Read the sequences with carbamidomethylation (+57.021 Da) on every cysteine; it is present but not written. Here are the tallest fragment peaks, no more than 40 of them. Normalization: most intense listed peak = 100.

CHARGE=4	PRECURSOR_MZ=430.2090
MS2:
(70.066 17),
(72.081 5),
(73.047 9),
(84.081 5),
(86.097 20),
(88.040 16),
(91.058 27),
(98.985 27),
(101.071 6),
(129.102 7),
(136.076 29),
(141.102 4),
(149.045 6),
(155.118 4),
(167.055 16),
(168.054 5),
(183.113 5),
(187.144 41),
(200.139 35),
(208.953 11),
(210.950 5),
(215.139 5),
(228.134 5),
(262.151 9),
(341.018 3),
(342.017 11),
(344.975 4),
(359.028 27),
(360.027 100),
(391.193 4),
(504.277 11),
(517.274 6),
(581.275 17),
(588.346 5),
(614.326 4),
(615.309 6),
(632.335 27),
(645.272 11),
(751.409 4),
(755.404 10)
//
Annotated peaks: 588.346 (y5), 751.409 (y6), 129.102 (y1-H2O), 70.066 (imm P), 72.081 (imm V), 84.081 (imm K-NH3), 88.040 (imm D), 136.076 (imm Y)
Peptide: YNDKYPADYADRVK
How sure: toss-up
Neutral mass: 1716.807 Da

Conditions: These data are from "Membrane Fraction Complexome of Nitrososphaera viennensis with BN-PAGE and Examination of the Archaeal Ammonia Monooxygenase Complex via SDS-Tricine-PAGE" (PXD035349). This sample is of Nitrososphaera viennensis EN76 origin. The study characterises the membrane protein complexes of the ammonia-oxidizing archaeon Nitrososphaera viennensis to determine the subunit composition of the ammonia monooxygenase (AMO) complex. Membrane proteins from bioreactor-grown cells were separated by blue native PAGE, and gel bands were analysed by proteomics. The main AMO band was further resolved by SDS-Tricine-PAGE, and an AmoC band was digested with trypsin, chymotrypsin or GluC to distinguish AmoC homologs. Recorded for this sample: strain: EN76; material: membrane fraction; medium: freshwater medium with ammonium chloride and pyruvate; setting: continuous bioreactor culture; extract: n-dodecyl-beta-D-maltoside solubilised membrane proteins, gel bands. Enzymatic digestion was performed using trypsin. Instrument: Q Exactive HF. Fragment m/z values are singly charged equivalents where a charge could be assigned, and as recorded otherwise.